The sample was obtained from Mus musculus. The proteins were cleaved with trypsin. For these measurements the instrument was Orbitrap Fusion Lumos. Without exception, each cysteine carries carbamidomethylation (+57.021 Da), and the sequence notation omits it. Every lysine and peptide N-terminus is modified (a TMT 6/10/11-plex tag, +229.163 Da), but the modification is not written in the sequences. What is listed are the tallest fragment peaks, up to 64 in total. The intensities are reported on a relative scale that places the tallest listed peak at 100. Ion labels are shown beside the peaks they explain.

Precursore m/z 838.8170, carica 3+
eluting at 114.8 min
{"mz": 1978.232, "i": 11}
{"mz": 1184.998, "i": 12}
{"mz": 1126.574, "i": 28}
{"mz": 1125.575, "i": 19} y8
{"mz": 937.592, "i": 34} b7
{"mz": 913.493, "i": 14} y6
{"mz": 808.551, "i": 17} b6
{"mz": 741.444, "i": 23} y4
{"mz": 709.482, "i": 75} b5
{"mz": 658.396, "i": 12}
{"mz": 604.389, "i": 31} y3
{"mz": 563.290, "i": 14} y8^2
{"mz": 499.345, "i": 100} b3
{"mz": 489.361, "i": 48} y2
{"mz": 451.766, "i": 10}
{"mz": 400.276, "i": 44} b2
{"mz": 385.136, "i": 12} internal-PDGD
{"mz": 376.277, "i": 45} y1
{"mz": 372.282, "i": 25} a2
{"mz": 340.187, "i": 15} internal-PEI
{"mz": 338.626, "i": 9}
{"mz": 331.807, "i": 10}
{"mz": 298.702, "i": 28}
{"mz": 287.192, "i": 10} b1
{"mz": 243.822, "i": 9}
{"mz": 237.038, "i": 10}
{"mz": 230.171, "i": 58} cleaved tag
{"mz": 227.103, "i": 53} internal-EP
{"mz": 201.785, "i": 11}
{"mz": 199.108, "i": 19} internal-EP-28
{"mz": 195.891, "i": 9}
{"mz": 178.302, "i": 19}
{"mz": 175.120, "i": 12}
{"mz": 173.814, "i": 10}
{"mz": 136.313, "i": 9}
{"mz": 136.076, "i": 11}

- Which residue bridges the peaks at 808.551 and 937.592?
  They sit 129.041 apart, and that matches glutamate (E) (residue mass 129.043).

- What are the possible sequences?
  GIVPIVEPEILPDGDHDLK
Confidence: firm, 99%

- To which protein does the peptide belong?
  Fructose-bisphosphate aldolase C (Aldoc, P05063), residues 182 to 200; it is shared, with other genes numbering 2.

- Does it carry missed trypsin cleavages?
  No site was missed.